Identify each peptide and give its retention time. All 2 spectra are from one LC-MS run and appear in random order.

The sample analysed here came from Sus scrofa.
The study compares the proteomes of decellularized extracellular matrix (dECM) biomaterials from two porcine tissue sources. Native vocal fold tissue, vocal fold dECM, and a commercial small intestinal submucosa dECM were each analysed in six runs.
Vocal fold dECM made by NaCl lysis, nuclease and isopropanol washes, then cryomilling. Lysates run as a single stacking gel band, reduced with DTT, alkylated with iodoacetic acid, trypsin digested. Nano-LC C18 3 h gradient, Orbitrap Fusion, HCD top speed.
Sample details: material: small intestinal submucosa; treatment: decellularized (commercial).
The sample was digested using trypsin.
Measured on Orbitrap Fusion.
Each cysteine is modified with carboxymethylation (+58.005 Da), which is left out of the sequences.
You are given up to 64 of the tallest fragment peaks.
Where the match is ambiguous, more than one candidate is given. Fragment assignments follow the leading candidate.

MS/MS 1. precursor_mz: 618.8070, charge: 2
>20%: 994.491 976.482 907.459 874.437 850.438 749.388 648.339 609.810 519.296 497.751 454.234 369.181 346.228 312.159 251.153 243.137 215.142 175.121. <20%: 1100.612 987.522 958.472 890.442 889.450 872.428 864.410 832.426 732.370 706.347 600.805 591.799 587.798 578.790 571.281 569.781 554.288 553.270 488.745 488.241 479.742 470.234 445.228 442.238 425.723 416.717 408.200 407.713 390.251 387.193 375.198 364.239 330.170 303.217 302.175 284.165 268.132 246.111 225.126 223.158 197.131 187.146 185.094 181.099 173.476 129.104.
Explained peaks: {"175.121": "y1", "215.142": "a2", "225.126": "b2-H2O", "243.137": "b2", "246.111": "internal SGT", "302.175": "a3", "303.217": "y2", "312.159": "b3-H2O", "330.170": "b3", "369.181": "b4-H2O", "375.198": "y6^2", "387.193": "b4", "390.251": "y3", "416.717": "y7-H2O^2", "425.723": "y7^2", "445.228": "y8-H2O^2", "454.234": "y8^2", "470.234": "b5-H2O", "488.241": "b5", "488.745": "y9-H2O^2", "497.751": "y9^2", "519.296": "y4", "554.288": "y10^2", "571.281": "b6-H2O", "609.810": "prec-H2O^2", "648.339": "y5", "749.388": "y6", "832.426": "y7-H2O", "850.438": "y7", "889.450": "y8-H2O", "907.459": "y8", "976.482": "y9-H2O", "994.491": "y9"}
Best hit: (+27.99)-TLSGTTEESKR (prob. 0.85); alternatively another sequence or form (prob. 0.15)
Recorded at 32.4 min

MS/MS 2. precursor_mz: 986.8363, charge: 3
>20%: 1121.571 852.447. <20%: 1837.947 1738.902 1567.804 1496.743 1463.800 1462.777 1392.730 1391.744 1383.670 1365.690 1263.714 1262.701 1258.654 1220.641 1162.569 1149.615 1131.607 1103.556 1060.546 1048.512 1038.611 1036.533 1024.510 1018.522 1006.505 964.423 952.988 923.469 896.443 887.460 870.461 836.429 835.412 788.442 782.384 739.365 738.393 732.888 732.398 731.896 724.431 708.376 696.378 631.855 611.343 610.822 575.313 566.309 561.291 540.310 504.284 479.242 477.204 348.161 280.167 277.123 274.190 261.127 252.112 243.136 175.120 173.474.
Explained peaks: {"175.120": "y1", "243.136": "internal LE", "252.112": "b2", "261.127": "internal PY", "274.190": "y2", "277.123": "internal LM(+31.99)", "348.161": "internal ALM(+31.99)", "477.204": "internal EALM(+31.99)", "479.242": "b4", "504.284": "y4", "540.310": "internal PSILE", "561.291": "y10^2", "566.309": "b10-H2O^2", "575.313": "b10^2", "610.822": "y11^2", "611.343": "internal PSILEA", "631.855": "b11^2", "696.378": "b12^2", "708.376": "y6", "731.896": "b13^2", "732.398": "b13^2 M+1", "739.365": "b6", "788.442": "b14^2", "835.412": "b7-NH3", "836.429": "y7", "852.447": "b7", "923.469": "y8", "1006.505": "y9-H2O", "1024.510": "y9", "1036.533": "b9", "1103.556": "y10-H2O", "1121.571": "y10", "1131.607": "b10-H2O", "1149.615": "b10", "1220.641": "y11", "1262.701": "b11", "1263.714": "b11 M+1", "1383.670": "y12", "1391.744": "b12", "1392.730": "b25^2", "1462.777": "b13", "1496.743": "y13", "1567.804": "y14", "1738.902": "b15"}
Best hit: NHVQPYIPSILEALM(+31.99)VPTSQGFTEVR (prob. 0.90)
Recorded at 107.5 min